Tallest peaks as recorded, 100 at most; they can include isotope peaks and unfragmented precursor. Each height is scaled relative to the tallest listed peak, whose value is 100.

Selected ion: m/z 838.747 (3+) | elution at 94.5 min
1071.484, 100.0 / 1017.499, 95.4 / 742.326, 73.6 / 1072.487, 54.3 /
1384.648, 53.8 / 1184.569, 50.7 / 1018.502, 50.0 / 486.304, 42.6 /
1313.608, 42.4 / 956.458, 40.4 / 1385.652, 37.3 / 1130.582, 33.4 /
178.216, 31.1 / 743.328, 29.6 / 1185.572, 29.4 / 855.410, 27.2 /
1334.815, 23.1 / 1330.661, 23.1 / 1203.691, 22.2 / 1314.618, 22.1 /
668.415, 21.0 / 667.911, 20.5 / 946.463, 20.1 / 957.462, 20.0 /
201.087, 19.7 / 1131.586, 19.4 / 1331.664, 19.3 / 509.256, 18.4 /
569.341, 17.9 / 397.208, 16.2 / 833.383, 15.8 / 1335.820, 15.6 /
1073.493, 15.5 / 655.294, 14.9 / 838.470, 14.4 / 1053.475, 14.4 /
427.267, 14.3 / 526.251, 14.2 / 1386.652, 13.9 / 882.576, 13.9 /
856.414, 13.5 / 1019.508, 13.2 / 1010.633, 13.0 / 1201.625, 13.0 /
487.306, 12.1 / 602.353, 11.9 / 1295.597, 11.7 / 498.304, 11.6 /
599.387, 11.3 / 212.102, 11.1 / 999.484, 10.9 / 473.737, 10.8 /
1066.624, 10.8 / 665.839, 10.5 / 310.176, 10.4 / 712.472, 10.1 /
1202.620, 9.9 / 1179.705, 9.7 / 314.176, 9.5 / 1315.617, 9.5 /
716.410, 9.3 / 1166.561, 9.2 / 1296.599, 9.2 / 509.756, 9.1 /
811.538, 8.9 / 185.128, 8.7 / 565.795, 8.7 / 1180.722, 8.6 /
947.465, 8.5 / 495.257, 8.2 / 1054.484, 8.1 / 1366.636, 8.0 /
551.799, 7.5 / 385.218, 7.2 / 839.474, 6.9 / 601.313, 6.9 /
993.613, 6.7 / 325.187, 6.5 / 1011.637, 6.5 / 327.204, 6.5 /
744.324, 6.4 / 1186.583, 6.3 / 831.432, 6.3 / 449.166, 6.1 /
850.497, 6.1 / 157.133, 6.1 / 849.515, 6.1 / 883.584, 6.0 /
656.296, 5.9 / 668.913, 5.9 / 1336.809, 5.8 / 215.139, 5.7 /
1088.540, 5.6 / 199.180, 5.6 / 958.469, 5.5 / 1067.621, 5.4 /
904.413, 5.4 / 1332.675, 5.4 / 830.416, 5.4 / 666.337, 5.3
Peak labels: y2+ +YK (310.176), y3+ +S (397.208), y4+ +E (526.251), y5+ +E (655.294), y6+ +S (742.326), y7+ +L (855.410), y8+ +T (956.458), y9+ +D (1071.484), y10+ +L (1184.569), y11+ +E (1313.608), y12+ +A (1384.648), b2+ +LA (185.128), b3+ +K(gg) (427.267), b4+ +A (498.304), b5+ +A (569.341), b6+ +F (716.410), b7+ +D (831.432), b8+ +D (946.463), b8++ (473.737), b9+ +A (1017.499), b9++ (509.256), b10+ +I (1130.582), b10++ (565.795), b11+ +A (1201.625), b11++ (601.313), b12+ +E (1330.661), b12++ (665.839), b15++ +LDT (830.416), y9-H2O+ (1053.475), y10-H2O+ (1166.561), y11-H2O+ (1295.597), y12-H2O+ (1366.636), b9-H2O+ (999.484), a2+ (157.133), int. AE (201.087), int. TL (215.139), int. AK(gg)A (385.218), int. AFDD (449.166), b9++ iso1 (509.756), y5+ iso1 (656.296), b12++ iso1 (666.337), y6+ iso1 (743.328), y7+ iso1 (856.414), b8+ iso1 (947.465), y8+ iso1 (957.462), y8+ iso2 (958.469), b9+ iso1 (1018.502), b9+ iso2 (1019.508), y9-H2O+ iso1 (1054.484), y9+ iso1 (1072.487), y9+ iso2 (1073.493), b10+ iso1 (1131.586), y10+ iso1 (1185.572), y10+ iso2 (1186.583), b11+ iso1 (1202.620), y11-H2O+ iso1 (1296.599), y11+ iso1 (1314.618), y11+ iso2 (1315.617), b12+ iso1 (1331.664), b12+ iso2 (1332.675), y12+ iso1 (1385.652), y12+ iso2 (1386.652)
Rank 1: LAK(gg)AAFDDAIAELDTLSEESYK
Confidence in the match: secure
Modifications: a diglycine remnant of ubiquitin on K3
Elemental formula: C110H172N26O41
Calculated mass: 2513.2173 Da
Cleavages seen: 19 of 21
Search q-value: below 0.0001
Precursor neutral mass: 2513.219 Da
Order not fixed by the main ion series: L1-A2, Y21-K22

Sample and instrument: The sample originates from Homo sapiens. Conditions of this sample: strain: HEK293T; material: cells; genotype: mysterin RING finger mutant (H4014N) overexpression; extract: K-ε-GG ubiquitin remnant peptide enrichment. The sample was digested using trypsin. MS2 spectra: HCD, acquired on Orbitrap Fusion Lumos.